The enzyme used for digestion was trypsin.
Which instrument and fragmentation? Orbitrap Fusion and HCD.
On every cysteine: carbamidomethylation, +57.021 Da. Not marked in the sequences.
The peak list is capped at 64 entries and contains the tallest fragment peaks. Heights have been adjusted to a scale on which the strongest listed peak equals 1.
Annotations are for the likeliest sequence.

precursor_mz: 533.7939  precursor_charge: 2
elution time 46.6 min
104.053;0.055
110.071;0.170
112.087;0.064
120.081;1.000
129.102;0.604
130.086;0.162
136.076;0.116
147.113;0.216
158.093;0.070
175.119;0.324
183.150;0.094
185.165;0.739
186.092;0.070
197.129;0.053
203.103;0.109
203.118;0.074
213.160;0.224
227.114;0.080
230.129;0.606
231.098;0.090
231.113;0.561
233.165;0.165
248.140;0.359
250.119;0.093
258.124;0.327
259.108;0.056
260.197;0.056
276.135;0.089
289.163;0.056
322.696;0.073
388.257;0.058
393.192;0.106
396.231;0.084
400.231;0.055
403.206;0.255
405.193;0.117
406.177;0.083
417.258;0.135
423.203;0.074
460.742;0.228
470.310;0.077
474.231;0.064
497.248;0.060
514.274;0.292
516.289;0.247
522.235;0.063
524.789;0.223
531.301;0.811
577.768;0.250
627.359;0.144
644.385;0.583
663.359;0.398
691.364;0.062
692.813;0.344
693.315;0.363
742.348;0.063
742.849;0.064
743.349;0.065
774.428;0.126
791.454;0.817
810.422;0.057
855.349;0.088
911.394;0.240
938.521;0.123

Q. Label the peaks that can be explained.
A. y1 at 147.11; y3 at 417.26; y4 at 531.30; y5 at 644.39; y5^2 at 322.70; y6 at 791.45; y6^2 at 396.23; y7 at 938.52; b2 at 276.14; b3 at 423.20; b7^2 at 460.74; y1-H2O at 129.10; y1-NH3 at 130.09; y3-NH3 at 400.23; y4-NH3 at 514.27; y5-NH3 at 627.36; y6-NH3 at 774.43; b2-H2O at 258.12; b2-NH3 at 259.11; b3-H2O at 405.19; b3-NH3 at 406.18; a2 at 248.14; p-H2O^2 at 524.79; imm. R-NH3 at 112.09; imm. F at 120.08

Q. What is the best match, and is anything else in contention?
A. QFFINNRK - 99%

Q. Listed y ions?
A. y1, y3, y4, y5, y6 and y7.

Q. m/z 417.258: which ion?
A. m/z 417.258 is y3: the last 3 residues (NRK), charge 1+.